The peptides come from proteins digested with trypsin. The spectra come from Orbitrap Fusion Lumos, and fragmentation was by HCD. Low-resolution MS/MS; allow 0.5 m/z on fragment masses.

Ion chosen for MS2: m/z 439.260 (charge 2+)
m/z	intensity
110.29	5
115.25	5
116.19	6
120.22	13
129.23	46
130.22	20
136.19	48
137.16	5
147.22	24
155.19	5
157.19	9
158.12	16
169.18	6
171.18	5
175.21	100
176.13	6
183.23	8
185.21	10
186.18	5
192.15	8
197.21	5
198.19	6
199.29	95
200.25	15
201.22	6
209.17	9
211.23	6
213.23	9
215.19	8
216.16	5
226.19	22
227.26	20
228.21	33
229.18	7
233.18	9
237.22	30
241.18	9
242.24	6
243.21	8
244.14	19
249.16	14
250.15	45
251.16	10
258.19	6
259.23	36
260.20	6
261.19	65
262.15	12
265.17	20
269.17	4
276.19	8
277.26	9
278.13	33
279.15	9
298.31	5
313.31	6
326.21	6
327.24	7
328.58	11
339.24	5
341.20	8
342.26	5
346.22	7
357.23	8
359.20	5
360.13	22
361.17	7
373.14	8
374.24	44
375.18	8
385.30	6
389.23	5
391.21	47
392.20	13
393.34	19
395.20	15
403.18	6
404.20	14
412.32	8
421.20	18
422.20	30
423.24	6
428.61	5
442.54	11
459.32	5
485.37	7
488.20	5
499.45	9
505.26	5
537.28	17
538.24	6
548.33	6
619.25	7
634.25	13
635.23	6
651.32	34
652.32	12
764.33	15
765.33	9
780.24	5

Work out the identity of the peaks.
136.19 → Y immonium
147.22 → y1
199.29 → a2
209.17 → b2-H2O
243.21 → y2-H2O
244.14 → y2-NH3
261.19 → y2
313.31 → a3
341.20 → b3
357.23 → y3-NH3
374.24 → y3
375.18 → y3 isotope
537.28 → y4
538.24 → y4 isotope
651.32 → y5
652.32 → y5 isotope
764.33 → y6
765.33 → y6 isotope

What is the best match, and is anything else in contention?
- IINYLNK (99%)

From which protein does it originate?
Bacterioferritin (Z4695, A0A9Q6Z9Z5), residues 7 to 13.

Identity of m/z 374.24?
At m/z 374.24 the ion is y3, which denotes the last 3 residues (LNK), charge 1+.

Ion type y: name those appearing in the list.
y1, y2, y3, y4, y5 and y6.